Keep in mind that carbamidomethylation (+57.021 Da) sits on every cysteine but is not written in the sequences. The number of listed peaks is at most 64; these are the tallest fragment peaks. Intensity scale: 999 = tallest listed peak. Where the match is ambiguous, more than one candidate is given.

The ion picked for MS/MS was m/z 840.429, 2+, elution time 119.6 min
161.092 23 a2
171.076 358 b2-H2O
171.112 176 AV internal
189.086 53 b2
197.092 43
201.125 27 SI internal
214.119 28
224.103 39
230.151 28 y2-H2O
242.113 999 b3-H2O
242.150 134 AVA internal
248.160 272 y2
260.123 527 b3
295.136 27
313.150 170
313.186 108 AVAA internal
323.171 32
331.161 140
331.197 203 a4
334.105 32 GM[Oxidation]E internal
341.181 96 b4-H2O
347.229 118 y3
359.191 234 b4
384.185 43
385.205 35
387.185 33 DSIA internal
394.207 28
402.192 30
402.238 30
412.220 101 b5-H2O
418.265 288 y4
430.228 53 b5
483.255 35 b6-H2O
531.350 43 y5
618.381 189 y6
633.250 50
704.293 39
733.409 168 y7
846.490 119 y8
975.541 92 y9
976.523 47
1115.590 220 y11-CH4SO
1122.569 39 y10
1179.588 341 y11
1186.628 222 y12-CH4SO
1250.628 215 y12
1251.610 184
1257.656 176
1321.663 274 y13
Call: STAVAAGM[Oxidation]ELDSIAVTK
Estimated confidence: 0.99
Also possible: nothing close
Matched intensity: 84% | Cleavages seen: 14 of 16 | Termini: one end was not made by the enzyme

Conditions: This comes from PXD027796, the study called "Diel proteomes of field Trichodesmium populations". Sample conditions: organism: Trichodesmium; material: colonies of mixed morphology; setting: open ocean surface, subtropical Atlantic; extract: SDS protein extract, tryptic digest. Digestion was done with trypsin. For these measurements the instrument was Q Exactive HF.